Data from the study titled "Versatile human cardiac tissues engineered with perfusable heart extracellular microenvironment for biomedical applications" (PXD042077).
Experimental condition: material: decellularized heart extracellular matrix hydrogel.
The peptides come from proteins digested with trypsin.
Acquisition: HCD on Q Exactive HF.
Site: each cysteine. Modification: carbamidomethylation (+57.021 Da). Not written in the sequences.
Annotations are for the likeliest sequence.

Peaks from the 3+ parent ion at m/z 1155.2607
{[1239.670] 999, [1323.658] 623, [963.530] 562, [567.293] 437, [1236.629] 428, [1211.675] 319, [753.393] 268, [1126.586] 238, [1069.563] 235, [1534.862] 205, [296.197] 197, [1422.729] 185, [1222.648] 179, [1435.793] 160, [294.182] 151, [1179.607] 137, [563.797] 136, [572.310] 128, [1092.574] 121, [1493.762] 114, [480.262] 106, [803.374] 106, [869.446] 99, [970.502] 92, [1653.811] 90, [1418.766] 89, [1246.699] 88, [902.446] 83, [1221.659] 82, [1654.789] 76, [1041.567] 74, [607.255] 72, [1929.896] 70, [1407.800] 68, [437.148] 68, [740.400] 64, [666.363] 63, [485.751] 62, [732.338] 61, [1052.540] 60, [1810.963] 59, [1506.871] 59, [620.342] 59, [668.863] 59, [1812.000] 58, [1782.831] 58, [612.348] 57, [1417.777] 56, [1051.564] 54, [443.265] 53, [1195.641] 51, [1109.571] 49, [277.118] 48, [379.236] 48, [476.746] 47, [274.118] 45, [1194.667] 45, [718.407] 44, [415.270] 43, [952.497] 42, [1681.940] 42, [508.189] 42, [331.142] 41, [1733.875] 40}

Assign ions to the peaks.
- y2 +FK, 294.182
- y3 +W, 480.262
- y4 +S, 567.293
- y5 +V, 666.363
- y6 +S, 753.393
- y8 +PI, 963.530
- y9 +E, 1092.574
- y10 +S, 1179.607
- y11 +G, 1236.629
- y12 +S, 1323.658
- y13 +V, 1422.729
- y14 +A, 1493.762
- y15 +C, 1653.811
- y16 +E, 1782.831
- y17 +F, 1929.896
- b5, 612.348
- b6 +Q, 740.400
- b7 +E, 869.446
- b8 +T, 970.502
- b8^2+, 485.751
- b9 +V, 1069.563
- b10 +G, 1126.586
- b10^2+, 563.797
- b11 +L, 1239.670
- b11^2+, 620.342
- b12^2+ +P, 668.863
- b13 +V, 1435.793
- b14 +V, 1534.862
- b15 +F, 1681.940
- b16 +E, 1810.963
- b8-H2O^2+, 476.746
- b9-H2O, 1051.564
- b9-NH3, 1052.540
- b11-H2O, 1221.659
- b11-NH3, 1222.648
- b13-H2O, 1417.777
- b13-NH3, 1418.766
- a9, 1041.567
- a11, 1211.675
- a13, 1407.800
- a14, 1506.871
- int(SW), 274.118
- int(FE), 277.118
- int(PVV), 296.197
- int(CAV), 331.142
- int(FEC), 437.148
- int(PVVF), 443.265
- int(FECA), 508.189
- int(PVVFE), 572.310
- int(PVVFEC), 732.338

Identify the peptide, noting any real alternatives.
QLRDVQETVGLPVVFECAVSGSEPISVSWFK
How sure: 0.99

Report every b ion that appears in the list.
b5, b6, b7, b8, b9, b10, b11, b12, b13, b14, b15 and b16.

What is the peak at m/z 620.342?
The peak at m/z 620.342 is the ion b11^2+, which here means the first 11 residues (QLRDVQETVGL), charge 2+.